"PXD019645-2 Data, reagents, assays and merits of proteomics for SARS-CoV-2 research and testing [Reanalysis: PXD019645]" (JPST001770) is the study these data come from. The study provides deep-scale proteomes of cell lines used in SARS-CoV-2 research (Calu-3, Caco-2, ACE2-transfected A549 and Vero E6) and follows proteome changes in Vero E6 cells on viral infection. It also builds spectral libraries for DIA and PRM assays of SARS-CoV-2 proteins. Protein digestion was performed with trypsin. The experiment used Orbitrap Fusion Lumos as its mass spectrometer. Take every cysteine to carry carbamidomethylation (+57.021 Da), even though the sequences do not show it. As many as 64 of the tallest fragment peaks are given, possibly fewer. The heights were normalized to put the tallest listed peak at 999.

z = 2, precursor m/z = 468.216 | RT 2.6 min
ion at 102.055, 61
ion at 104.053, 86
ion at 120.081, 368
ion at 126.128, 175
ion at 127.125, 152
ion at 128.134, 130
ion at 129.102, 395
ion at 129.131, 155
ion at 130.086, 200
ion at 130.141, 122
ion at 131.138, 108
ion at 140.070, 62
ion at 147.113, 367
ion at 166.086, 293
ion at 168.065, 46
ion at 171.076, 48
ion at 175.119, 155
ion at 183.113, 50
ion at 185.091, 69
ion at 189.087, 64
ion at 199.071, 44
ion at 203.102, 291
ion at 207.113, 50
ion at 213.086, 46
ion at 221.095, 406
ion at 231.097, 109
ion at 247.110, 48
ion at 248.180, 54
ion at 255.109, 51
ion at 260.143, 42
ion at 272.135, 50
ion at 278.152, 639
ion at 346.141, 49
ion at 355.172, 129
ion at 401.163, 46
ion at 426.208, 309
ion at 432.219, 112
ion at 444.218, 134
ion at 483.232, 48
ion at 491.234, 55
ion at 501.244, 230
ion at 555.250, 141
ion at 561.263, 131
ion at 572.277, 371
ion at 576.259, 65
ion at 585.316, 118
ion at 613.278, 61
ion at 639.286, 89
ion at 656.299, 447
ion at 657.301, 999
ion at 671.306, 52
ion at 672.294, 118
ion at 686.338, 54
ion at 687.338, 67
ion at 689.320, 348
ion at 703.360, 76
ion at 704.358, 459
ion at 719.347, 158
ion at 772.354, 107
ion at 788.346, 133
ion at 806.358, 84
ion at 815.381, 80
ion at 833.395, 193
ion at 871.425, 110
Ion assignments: y1 175.119, y4 432.219, y5 561.263, y6 689.320, b2 247.110, y2-H2O 272.135, y6-H2O 671.306, y6-NH3 672.294, y7-CH4SO 772.354, b2-CH4SO 183.113, immonium E 102.055, immonium M 104.053
Peptide candidates:
1. VM[Oxidation]QEAADR 90%
PTMs: oxidation on M2
Elemental formula: C36H62N12O15S
Calculated mass: 934.4178 Da
Share of listed intensity explained: 13%
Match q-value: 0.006
Precursor neutral mass: 934.417 Da
Order not shown by the fragments: V1-M2, A5-D7